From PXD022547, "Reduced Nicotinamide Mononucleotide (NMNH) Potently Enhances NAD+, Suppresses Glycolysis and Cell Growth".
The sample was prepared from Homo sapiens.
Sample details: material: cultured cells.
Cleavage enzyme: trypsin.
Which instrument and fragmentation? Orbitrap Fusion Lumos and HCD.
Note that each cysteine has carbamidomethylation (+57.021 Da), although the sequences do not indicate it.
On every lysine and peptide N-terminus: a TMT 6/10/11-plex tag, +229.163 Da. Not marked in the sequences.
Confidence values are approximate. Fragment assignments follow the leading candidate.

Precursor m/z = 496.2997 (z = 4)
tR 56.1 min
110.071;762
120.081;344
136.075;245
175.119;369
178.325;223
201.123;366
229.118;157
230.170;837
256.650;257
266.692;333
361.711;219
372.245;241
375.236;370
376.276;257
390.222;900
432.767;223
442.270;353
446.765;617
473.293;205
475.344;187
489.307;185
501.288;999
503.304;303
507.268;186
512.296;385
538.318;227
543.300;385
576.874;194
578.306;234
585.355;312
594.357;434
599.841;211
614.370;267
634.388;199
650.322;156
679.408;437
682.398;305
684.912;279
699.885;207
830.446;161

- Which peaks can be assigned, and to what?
  y1 +R (175.119); y3 +SL (375.236); y4 +H (512.296); y4++ (256.650); y6 +GL (682.398); y8++ +KL (576.874); y9++ +D (634.388); y10++ +T (684.912); b2 +AA (372.245); b3 +E (501.288); b4 +I (614.370); b6 +TD (830.446); b7++ +K (594.357); b9++ +LG (679.408); b7-H2O++ (585.355); a3 (473.293); internal SL (201.123); immonium H (110.071); cleaved tag (230.170)

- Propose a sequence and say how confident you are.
  1. AAEITDKLGLHSLR 99%

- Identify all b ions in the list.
  b2, b3, b4, b6, b7 and b9.

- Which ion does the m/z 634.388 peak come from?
  Peak at m/z 634.388, assigned y9++: the last 9 residues (DKLGLHSLR), charge 2+.

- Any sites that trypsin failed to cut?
  1 (after K7).